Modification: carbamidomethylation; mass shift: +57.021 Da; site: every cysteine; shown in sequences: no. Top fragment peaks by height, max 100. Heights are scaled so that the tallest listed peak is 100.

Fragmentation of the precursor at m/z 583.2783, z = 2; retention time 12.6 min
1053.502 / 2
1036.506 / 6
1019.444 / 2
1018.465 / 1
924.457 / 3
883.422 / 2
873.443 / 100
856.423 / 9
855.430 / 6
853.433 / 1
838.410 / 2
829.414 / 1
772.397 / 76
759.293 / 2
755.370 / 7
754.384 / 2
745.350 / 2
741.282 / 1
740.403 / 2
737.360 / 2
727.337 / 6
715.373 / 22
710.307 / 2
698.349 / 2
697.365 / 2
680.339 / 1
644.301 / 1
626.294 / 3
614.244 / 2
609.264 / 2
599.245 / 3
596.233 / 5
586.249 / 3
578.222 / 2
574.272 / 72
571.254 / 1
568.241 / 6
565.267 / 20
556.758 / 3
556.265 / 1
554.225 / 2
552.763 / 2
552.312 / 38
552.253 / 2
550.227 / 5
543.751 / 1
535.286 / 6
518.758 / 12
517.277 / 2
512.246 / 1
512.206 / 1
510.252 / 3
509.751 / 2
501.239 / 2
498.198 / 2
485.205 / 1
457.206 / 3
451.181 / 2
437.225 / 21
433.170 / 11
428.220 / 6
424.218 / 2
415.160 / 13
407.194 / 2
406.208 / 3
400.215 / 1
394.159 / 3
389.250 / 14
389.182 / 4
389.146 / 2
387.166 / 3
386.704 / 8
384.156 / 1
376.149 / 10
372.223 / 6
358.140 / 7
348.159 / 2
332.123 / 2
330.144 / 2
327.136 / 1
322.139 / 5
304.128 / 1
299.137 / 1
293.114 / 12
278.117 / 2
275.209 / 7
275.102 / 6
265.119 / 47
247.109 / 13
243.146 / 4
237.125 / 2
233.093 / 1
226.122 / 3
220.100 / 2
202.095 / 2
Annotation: y7+ = 873.443, y6+ = 772.397, precursor-H2O++ = 574.272, a2+ = 265.119, y4+ = 552.312, y5+ = 715.373, y7++ = 437.225, y3+ = 389.250, b2+ = 293.114, y8++ = 518.758, b4-H2O+ = 433.170, b3-H2O+ = 376.149, y7-NH3+ = 856.423, y6++ = 386.704, y6-NH3+ = 755.370, y2+ = 275.209, y7-H2O++ = 428.220, y7-H2O+ = 855.430, y4-NH3+ = 535.286, y8+ = 1036.506, y3-NH3+ = 372.223, b2-H2O+ = 275.102, int(YTG) = 322.139, b5-H2O+ = 596.233, int(NK) = 243.146, int(YNK) = 406.208, b3+ = 394.159, a5+ = 586.249, y8-H2O++ iso1 = 510.252, y5-NH3+ = 698.349, y8-H2O++ = 509.751, int(GYYN) = 498.198, b6-H2O+ = 759.293, b4+ = 451.181, b8+ = 1019.444, b5+ = 614.244, int(YTGY) = 485.205, int(YTG-H2O) = 304.128, int(GYY) = 384.156
Candidate: EYTGYYNKK
Estimated probability: 99%
Calculated mass: 1164.5451 Da; Mass error: -2.7 ppm; Bonds covered: 8 of 8; Protein: RagB/SusD domain protein (NU08_1764, A0A444W165); Location: 362-370; Order taken from the database: none

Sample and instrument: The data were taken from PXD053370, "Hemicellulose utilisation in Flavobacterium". The biological source of the sample is Flavobacterium sp. F52. Sample details: strain: DSM2064 (UW101); material: whole cells; medium: minimal A medium with xyloglucan. Protease for the digest: trypsin. Spectrometer: Orbitrap Fusion.